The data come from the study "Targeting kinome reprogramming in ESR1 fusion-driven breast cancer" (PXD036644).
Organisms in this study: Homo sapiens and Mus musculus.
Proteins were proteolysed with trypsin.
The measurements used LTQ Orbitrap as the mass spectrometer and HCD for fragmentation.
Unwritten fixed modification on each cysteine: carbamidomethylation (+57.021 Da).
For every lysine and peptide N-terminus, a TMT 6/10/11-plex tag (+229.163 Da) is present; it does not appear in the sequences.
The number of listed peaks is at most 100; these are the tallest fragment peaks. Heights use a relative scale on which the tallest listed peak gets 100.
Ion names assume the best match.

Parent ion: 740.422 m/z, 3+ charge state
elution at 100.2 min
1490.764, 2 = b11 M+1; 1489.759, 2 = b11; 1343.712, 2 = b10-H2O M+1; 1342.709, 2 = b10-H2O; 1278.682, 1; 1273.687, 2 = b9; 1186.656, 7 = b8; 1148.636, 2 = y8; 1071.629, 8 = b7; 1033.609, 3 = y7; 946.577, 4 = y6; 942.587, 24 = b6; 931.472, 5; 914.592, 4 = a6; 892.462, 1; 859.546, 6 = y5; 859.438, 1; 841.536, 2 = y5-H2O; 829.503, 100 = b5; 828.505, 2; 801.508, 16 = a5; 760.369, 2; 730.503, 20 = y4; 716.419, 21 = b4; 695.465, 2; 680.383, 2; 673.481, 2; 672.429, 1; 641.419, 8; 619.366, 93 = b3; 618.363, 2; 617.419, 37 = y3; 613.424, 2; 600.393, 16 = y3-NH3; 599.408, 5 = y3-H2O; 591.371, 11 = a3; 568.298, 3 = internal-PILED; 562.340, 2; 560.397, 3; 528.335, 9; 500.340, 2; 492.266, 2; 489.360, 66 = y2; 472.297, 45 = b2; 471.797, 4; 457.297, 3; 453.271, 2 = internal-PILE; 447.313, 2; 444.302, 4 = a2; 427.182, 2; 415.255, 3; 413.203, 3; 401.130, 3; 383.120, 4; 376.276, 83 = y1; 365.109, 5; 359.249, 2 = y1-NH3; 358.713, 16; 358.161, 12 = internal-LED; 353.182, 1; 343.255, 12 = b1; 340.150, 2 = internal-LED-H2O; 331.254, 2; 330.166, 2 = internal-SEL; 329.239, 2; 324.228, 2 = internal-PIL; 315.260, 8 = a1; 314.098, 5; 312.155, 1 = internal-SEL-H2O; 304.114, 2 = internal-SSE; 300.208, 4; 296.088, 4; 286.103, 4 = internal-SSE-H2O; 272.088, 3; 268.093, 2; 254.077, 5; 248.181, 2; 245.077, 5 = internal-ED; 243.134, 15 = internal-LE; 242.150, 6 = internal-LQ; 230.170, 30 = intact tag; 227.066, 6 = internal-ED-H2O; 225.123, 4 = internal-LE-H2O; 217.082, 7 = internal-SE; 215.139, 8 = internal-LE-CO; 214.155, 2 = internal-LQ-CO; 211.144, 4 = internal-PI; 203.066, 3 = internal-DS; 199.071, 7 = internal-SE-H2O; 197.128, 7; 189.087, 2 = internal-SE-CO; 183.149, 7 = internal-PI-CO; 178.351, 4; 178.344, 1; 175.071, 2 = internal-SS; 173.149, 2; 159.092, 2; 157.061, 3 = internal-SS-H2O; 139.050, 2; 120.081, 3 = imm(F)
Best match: IEFPILEDSSELQLK (prob. 99%)
Mods: only the fixed ones
Formula: C96[13C]8H169N19[15N]2O31
Theoretical neutral mass: 2218.2502 Da
Bond coverage: 14 of 14
Species: Homo sapiens
Neutral mass: 2218.244 Da
Order taken from the database: none